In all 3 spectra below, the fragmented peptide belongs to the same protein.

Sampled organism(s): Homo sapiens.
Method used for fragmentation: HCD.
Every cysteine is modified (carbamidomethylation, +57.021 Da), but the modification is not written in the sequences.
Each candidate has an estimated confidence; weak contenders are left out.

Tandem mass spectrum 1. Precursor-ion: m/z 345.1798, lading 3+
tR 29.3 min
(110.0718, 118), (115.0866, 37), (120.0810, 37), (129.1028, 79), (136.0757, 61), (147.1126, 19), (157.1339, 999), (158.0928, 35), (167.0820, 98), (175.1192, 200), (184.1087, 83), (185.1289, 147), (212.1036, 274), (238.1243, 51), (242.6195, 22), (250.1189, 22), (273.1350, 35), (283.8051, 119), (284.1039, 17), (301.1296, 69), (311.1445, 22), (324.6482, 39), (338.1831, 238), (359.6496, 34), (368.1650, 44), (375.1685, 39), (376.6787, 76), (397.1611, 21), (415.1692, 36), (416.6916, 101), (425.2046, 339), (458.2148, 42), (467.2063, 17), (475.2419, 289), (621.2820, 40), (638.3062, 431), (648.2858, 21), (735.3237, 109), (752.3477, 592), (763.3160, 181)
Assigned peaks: y1+ +R = 175.1192, y2+ +Y = 338.1831, y3+ +H = 475.2419, y3++ = 238.1243, y4+ +Y = 638.3062, y5+ +N = 752.3477, y5++ = 376.6787, y6++ +P = 425.2046, y6+++ = 283.8051, b2+ +AI = 185.1289, y1-NH3+ = 158.0928, y3-NH3+ = 458.2148, y4-NH3+ = 621.2820, y4-NH3++ = 311.1445, y5-NH3+ = 735.3237, y5-NH3++ = 368.1650, y6-NH3++ = 416.6916, a2+ = 157.1339, internal PN-CO = 184.1087, internal PN = 212.1036, internal YH-CO = 273.1350, internal YH = 301.1296, internal PNY = 375.1685, imm. H = 110.0718, imm. Y = 136.0757
Best hit: AIPNYHYR [secure]

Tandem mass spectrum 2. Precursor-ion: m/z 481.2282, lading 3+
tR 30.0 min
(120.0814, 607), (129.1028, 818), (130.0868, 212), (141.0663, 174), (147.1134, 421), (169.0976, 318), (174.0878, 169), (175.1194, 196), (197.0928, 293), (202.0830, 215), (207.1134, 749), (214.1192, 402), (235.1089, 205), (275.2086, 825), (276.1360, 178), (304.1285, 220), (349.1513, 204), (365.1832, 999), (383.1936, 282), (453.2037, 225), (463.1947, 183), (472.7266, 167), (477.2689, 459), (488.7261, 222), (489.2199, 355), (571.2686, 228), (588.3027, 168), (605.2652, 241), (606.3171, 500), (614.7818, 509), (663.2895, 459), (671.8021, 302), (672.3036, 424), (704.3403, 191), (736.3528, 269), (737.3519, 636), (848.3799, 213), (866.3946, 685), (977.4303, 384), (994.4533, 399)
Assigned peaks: y1+ +K = 147.1134, y2+ +K = 275.2086, y4+ +SD = 477.2689, y5+ +E = 606.3171, y6+ +M = 737.3519, y7+ +E = 866.3946, y8+ +Q = 994.4533, y9++ +F = 571.2686, y10++ +S = 614.7818, y11++ +N = 671.8021, b2+ +VN = 214.1192, y1-H2O+ = 129.1028, y1-NH3+ = 130.0868, y5-H2O+ = 588.3027, y7-H2O+ = 848.3799, y8-NH3+ = 977.4303, y8-H2O++ = 488.7261, y8-NH3++ = 489.2199, y11-NH3++ = 663.2895, b2-NH3+ = 197.0928, internal NS-CO = 174.0878, internal NS = 202.0830, internal SF-CO = 207.1134, internal SF = 235.1089, internal FQ = 276.1360, internal NSF = 349.1513, imm. F = 120.0814, y11++ isotope = 672.3036
Best hit: VNSFQEMESDKK [secure]

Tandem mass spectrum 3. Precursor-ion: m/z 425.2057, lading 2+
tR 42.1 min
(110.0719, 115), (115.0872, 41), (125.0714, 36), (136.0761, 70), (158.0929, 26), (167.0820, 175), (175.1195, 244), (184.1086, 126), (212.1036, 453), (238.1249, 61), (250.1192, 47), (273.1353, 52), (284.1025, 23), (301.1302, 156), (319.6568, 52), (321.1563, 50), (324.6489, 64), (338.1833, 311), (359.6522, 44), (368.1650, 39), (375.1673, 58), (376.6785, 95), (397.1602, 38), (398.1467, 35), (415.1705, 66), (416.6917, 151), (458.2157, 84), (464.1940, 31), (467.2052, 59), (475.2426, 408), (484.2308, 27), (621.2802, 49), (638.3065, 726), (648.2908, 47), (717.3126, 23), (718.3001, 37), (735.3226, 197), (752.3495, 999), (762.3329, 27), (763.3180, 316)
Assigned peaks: y1+ +R = 175.1195, y2+ +Y = 338.1833, y3+ +H = 475.2426, y4+ +Y = 638.3065, y4++ = 319.6568, y5+ +N = 752.3495, y5++ = 376.6785, b2+ +PN = 212.1036, b3+ +Y = 375.1673, y1-NH3+ = 158.0929, y2-NH3+ = 321.1563, y3-NH3+ = 458.2157, y4-NH3+ = 621.2802, y5-NH3+ = 735.3226, y5-NH3++ = 368.1650, a2+ = 184.1086, precursor-NH3++ = 416.6917, internal YH-CO = 273.1353, internal YH = 301.1302, internal NYH = 415.1705, internal YHY = 464.1940, imm. H = 110.0719, imm. Y = 136.0761
Best hit: PNYHYR [secure]

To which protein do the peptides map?
Hydroperoxide isomerase ALOXE3 (ALOXE3, Q9BYJ1).

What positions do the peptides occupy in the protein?
VNSFQEMESDKK (159-170), AIPNYHYR (502-509), PNYHYR (504-509).

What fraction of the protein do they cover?
Sequence coverage: 20/711 residues, 3%.